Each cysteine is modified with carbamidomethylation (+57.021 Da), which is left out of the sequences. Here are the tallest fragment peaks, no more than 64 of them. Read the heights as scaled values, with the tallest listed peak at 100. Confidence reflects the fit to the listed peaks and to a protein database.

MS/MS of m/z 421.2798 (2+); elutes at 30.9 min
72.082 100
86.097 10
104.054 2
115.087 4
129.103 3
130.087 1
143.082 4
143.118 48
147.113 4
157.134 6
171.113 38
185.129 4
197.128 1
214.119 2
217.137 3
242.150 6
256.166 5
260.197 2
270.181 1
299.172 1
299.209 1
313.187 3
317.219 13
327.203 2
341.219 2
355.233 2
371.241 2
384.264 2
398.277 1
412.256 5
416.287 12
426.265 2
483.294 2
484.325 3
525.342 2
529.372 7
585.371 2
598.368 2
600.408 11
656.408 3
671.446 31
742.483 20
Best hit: VAAAIVGLK
Confidence: near certain
Close rivals: none
PTMs: none | Elemental formula: C39H72N10O10 | Monoisotopic mass: 840.5433 Da | Intensity explained: 88% | Bond coverage: 8 of 8 | Observed mass: 840.545 Da | Residues the ladder does not order: none
Marked peaks: y1 at 147.113 | y2 at 260.197 | y3 at 317.219 | y4 at 416.287 | y5 at 529.372 | y6 at 600.408 | y7 at 671.446 | y8 at 742.483 | b2 at 171.113 | b3 at 242.150 | b4 at 313.187 | b6 at 525.342 | y1-H2O at 129.103 | y1-NH3 at 130.087 | y3-H2O at 299.209 | y4-H2O at 398.277 | a2 at 143.118 | internal AA-CO at 115.087 | internal AA at 143.082 | internal AAA at 214.119 | internal IVG at 270.181 | internal AAAI at 327.203 | internal AIVG at 341.219 | internal AAIV at 355.233 | imm. V at 72.082 | imm. L/I at 86.097
Likely interfering peptide: ALATLPVR (2+, m/z 420.77): b2 at 185.129 | b3 at 256.166 | y3 at 371.241 | y4 at 484.325 | y5 at 585.371 | y6 at 656.408

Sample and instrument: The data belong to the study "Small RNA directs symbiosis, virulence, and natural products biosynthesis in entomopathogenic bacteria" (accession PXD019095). This sample is of Photorhabdus laumondii origin. The enzyme used for digestion was trypsin. What were the spectra measured on? Q Exactive.